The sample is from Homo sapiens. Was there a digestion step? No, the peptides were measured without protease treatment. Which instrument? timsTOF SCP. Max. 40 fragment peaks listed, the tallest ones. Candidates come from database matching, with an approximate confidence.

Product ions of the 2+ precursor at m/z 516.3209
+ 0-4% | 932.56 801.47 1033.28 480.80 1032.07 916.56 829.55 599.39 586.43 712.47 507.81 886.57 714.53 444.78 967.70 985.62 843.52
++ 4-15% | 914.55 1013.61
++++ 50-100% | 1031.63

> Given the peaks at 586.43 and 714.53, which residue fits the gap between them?
Spacing 128.10 -> lysine (K), residue mass 128.09.

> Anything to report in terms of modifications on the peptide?
Modifications to report: none.

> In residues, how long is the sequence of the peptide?
Its length is 9 residues.

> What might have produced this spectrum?
AMDKKKVLV (99%)

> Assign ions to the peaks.
mz,ion
1031.63,parent
914.55,b8
801.47,b7
480.80,y8^2
829.55,y7
586.43,y5
507.81,parent-NH3^2
886.57,a8
714.53,y6

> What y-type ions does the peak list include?
y5, y6, y7 and y8.

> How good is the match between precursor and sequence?
That is an error of +6.2 ppm, since the calculated m/z is 516.3177.

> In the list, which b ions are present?
b7 and b8.